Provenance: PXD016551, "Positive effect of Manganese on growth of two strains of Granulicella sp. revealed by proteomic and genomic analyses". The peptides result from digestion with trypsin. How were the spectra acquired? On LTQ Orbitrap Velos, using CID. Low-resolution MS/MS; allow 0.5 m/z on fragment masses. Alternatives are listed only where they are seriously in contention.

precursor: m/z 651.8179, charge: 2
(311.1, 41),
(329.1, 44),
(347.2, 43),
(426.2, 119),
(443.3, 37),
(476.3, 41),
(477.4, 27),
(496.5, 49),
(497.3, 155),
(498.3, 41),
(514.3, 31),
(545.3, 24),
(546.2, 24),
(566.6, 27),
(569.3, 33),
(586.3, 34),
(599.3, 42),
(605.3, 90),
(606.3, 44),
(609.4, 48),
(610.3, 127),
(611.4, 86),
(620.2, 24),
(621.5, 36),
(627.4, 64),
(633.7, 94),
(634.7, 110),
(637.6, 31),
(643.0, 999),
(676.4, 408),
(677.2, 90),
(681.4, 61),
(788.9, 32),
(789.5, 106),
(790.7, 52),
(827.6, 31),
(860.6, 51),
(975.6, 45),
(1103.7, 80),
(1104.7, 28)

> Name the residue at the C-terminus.
R (arginine).

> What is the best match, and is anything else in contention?
QAQDAIAEEATR (almost certain)

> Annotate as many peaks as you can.
- 311.1: b3-NH3
- 347.2: y3
- 426.2: b4-NH3
- 443.3: b4
- 476.3: y4
- 497.3: b5-NH3
- 498.3: b5-NH3 isotope
- 514.3: b5
- 605.3: y5
- 606.3: y5 isotope
- 609.4: b6-H2O
- 610.3: b6-NH3
- 627.4: b6
- 643.0: p-H2O 2+
- 676.4: y6
- 677.2: y6 isotope
- 681.4: b7-NH3
- 789.5: y7
- 790.7: y7 isotope
- 827.6: b8
- 860.6: y8
- 975.6: y9
- 1103.7: y10
- 1104.7: y10 isotope